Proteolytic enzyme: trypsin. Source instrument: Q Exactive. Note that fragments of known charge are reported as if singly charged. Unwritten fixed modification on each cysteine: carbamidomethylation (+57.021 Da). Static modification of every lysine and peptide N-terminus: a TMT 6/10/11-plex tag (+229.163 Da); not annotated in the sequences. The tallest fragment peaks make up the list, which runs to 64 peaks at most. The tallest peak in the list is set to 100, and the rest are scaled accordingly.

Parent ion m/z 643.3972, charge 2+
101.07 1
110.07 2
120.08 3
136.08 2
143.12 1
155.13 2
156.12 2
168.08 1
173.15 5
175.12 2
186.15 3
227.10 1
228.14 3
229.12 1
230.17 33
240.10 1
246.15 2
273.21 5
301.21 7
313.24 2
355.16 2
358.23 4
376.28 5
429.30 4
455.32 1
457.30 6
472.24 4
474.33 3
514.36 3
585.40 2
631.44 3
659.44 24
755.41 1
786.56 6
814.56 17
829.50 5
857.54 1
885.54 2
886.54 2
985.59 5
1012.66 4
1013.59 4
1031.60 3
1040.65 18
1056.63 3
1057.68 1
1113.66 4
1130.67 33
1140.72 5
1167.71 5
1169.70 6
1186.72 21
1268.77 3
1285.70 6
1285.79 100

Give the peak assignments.
prec (1285.79), intact tag (230.17), b6 (1040.65), b4 (814.56), b1 (301.21), b3 (457.30), a4 (786.56), y5 (829.50), y7 (985.59), a1 (273.21), b2 (358.23), a3 (429.30), a6 (1012.66), y4 (472.24), y2-H2O (228.14), y2 (246.15), imm Q (101.07), y2-NH3 (229.12)

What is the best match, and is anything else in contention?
{"AGVKPEQV": 0.98}